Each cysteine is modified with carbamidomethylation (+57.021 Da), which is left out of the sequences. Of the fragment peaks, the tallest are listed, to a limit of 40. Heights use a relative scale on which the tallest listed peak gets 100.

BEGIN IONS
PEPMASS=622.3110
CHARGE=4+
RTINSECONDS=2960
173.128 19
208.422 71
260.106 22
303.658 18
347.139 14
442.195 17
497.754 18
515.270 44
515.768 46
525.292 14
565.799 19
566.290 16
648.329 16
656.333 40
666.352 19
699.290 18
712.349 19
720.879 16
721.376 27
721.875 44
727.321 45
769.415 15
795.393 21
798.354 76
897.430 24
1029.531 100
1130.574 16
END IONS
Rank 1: VPSAADADAVMQSLTPYLHDKEK
Assignment confidence: 90%
Mass error: -0.4 ppm; Neutral mass: 2485.215 Da
Peak assignments:
* 260.11 = int(MQ)
* 347.14 = int(MQS)
* 515.27 = y(8)(2+)
* 515.77 = y(8)(2+)+i
* 565.80 = y(9)(2+)
* 656.33 = y(5)
* 720.88 = y(12)-H2O(2+)
* 721.38 = y(12)-NH3(2+)
* 721.88 = y(12)-NH3(2+)+i
* 727.32 = b(8)
* 769.42 = y(6)
* 795.39 = y(13)(2+)
* 798.35 = b(9)
* 897.43 = b(10)
* 1029.53 = y(8)
* 1130.57 = y(9)

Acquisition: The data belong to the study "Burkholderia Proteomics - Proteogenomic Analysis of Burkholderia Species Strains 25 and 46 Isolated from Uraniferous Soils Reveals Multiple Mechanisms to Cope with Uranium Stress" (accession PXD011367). Derived from Burkholderia sp. H5.7(2011). Sample details: strain: SRS-46; genome: SAMN08567954; material: cells; treatment: uranyl nitrate; dose: 1000 µM uranium; time: 1 day; medium: 4 M medium with 0.04% yeast extract. The protein sample was treated with trypsin for digestion. Data were collected on Q Exactive.